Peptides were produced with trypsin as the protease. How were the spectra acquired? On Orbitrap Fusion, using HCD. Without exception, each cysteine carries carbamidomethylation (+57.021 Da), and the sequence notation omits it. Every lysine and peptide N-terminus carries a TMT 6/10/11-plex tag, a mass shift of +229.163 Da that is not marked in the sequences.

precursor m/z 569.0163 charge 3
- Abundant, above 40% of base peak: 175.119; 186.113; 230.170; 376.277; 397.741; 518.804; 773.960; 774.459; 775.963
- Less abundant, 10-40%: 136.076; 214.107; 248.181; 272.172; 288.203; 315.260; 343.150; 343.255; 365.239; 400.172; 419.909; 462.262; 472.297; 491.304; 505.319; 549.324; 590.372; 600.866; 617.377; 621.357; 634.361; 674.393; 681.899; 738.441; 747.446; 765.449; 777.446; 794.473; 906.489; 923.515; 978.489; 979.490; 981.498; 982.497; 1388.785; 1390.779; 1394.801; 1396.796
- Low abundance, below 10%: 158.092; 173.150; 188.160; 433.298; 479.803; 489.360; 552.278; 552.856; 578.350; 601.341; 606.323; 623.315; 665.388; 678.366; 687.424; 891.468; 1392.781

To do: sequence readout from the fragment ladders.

Precursor record: m/z 569.0163 | charge 3+ | neutral mass 1704.027 Da.

Start at 19.018 (water plus a proton) and follow the y series from the C-terminus:
y1 376.277: +357.259 = K(+229.16)
y2 505.319: +129.042 = E
y3 634.361: +129.042 = E
y4 747.446: +113.085 = L/I
From the last y ion to the intact peptide (MH+): 957.59 = residues left unassigned

b ladder (N-terminus first), start = proton (1.007):
b1 343.255: +342.248 = L/I with the terminal +229.16
b2 472.297: +129.042 = E
b3 601.341: +129.044 = E

Between the cleavages of b 601.341 and y 747.446, by the precursor mass: 357.25 = K(+229.16)

The peptide matched here is LEEKLEEK; its mass is calculated as 1704.028 Da. Caveat: nothing in these steps tells L from I.

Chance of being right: 0.99
Peak annotations:
m/z 230.170: cleaved tag
m/z 376.277: y1
m/z 343.255: b1
m/z 681.899: y7^2
m/z 315.260: a1
m/z 472.297: b2
m/z 505.319: y2
m/z 747.446: y4
m/z 634.361: y3
m/z 617.377: y6^2
m/z 600.866: b6^2
m/z 601.341: b3
m/z 479.803: b4^2
m/z 665.388: b7^2
m/z 552.856: y5^2